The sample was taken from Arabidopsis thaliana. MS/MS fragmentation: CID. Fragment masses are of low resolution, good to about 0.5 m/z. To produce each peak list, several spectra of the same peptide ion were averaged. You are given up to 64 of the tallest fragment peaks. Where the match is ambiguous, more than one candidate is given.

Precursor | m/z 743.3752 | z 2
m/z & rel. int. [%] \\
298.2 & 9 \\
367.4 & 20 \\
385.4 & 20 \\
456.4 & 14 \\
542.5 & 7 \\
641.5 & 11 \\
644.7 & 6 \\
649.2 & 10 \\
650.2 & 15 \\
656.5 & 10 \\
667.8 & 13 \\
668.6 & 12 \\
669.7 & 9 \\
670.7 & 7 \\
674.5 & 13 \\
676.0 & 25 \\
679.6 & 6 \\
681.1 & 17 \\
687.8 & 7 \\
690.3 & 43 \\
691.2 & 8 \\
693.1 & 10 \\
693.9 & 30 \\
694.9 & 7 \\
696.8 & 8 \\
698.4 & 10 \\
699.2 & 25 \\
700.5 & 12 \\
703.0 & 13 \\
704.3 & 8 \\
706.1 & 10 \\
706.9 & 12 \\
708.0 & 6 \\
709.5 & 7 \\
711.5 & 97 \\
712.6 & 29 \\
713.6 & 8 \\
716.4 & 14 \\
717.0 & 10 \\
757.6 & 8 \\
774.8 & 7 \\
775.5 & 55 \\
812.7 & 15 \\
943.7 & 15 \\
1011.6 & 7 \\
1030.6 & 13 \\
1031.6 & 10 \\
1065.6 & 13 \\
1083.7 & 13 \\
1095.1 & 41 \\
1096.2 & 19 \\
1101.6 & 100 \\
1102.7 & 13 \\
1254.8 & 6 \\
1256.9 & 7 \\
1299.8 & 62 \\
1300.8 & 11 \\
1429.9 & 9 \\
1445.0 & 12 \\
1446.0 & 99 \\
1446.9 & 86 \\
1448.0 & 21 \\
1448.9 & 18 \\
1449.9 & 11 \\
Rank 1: VPSSTTTTPASAPTPA
Estimated confidence: probable
PTMs: none
Elemental formula: C63H104N16O25
Theoretical neutral mass: 1484.7359 Da
Explained intensity: 41%
Source protein: ATP-dependent zinc metalloprotease FTSH 2, chloroplastic (FTSH2, O80860)
Protein positions: 678-693
Organism: Arabidopsis thaliana
Peak annotations: y4-H2O at 367.4 | y4 at 385.4 | y5 at 456.4 | b7-H2O at 656.5 | b7 at 674.5 | y8 at 711.5 | y8 isotope at 712.6 | b8-H2O at 757.6 | b8 at 775.5 | y9 at 812.7 | b10 at 943.7 | b11 at 1030.6 | b11 isotope at 1031.6 | b12-H2O at 1083.7 | b12 at 1101.6 | b12 isotope at 1102.7 | b14 at 1299.8 | b14 isotope at 1300.8